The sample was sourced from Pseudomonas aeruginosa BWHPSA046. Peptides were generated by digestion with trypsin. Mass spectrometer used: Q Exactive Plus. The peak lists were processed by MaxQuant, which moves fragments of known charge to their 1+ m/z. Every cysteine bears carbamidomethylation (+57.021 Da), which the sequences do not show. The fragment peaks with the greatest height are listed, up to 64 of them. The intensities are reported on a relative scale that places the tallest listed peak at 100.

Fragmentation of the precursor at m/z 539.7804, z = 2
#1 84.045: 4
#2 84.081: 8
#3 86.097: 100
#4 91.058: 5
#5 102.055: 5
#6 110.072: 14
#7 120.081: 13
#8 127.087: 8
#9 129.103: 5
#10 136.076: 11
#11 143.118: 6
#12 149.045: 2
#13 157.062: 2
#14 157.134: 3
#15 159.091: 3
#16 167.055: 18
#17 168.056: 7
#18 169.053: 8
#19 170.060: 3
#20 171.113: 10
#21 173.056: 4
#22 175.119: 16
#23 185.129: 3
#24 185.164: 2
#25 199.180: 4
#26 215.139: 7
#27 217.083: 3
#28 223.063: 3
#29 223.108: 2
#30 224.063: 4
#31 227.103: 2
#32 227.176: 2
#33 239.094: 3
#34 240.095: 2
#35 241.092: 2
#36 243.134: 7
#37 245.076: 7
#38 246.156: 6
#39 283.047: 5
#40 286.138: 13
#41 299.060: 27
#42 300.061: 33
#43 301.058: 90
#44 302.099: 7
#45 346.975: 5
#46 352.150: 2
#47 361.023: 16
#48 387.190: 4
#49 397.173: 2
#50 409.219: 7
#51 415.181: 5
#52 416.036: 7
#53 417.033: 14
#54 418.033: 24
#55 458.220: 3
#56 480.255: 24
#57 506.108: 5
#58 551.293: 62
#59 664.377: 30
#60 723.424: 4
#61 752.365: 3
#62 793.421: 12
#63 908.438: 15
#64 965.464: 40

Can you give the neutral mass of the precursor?
Mass (neutral) 1077.546 Da, computed as (m/z − 1.00728) × 2.

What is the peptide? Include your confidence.
LGDELAAYAR (prob. 99%)

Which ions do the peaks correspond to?
m/z 84.045: imm(E-18)
m/z 86.097: imm(L/I)
m/z 102.055: imm(E)
m/z 136.076: imm(Y)
m/z 143.118: a2
m/z 157.134: internal LA-28
m/z 171.113: b2
m/z 173.056: internal GD
m/z 175.119: y1
m/z 185.129: internal LA
m/z 215.139: internal EL-28
m/z 217.083: internal DE-28
m/z 243.134: internal EL
m/z 245.076: internal DE
m/z 246.156: y2
m/z 286.138: b3
m/z 302.099: internal GDE
m/z 397.173: b4-18
m/z 409.219: y3
m/z 415.181: b4
m/z 480.255: y4
m/z 551.293: y5
m/z 664.377: y6
m/z 793.421: y7
m/z 908.438: y8
m/z 965.464: y9